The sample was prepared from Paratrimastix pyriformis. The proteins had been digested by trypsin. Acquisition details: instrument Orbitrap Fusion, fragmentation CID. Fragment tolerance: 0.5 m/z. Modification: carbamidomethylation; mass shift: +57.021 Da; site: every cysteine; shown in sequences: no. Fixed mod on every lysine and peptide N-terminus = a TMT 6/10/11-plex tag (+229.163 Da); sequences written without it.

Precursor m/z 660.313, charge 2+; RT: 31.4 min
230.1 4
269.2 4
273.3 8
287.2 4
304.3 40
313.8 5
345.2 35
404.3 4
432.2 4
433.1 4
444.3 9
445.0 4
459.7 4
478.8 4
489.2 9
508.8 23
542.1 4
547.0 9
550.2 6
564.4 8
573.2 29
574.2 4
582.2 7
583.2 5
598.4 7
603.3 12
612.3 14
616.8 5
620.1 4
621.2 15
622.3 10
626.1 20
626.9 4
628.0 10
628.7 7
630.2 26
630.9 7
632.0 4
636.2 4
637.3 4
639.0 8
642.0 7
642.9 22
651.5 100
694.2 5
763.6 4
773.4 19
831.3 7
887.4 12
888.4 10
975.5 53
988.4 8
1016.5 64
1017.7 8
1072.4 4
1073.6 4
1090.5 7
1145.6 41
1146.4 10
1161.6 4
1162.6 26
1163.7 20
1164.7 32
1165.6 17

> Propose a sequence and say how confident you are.
* DSGHFNEER (0.99)

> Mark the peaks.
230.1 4 unknown
269.2 4 unknown
273.3 8 unknown
287.2 4 y2-NH3
304.3 40 y2
313.8 5 unknown
345.2 35 b1
404.3 4 a2
432.2 4 b2
433.1 4 y3
444.3 9 b6++
445.0 4 unknown
459.7 4 unknown
478.8 4 unknown
489.2 9 b3
508.8 23 b7++
542.1 4 unknown
547.0 9 unknown
550.2 6 unknown
564.4 8 unknown
573.2 29 unknown
574.2 4 unknown
582.2 7 unknown
583.2 5 unknown
598.4 7 unknown
603.3 12 unknown
612.3 14 unknown
616.8 5 unknown
620.1 4 unknown
621.2 15 unknown
622.3 10 unknown
626.1 20 unknown
626.9 4 unknown
628.0 10 unknown
628.7 7 unknown
630.2 26 unknown
630.9 7 unknown
632.0 4 unknown
636.2 4 unknown
637.3 4 unknown
639.0 8 unknown
642.0 7 unknown
642.9 22 unknown
651.5 100 p-H2O++
694.2 5 y5
763.6 4 unknown
773.4 19 b5
831.3 7 y6
887.4 12 b6
888.4 10 unknown
975.5 53 y8
988.4 8 a7
1016.5 64 b7
1017.7 8 b7 iso1
1072.4 4 unknown
1073.6 4 unknown
1090.5 7 unknown
1145.6 41 b8
1146.4 10 unknown
1161.6 4 unknown
1162.6 26 unknown
1163.7 20 unknown
1164.7 32 unknown
1165.6 17 unknown

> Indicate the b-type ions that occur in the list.
b1, b2, b3, b5, b6, b7 and b8.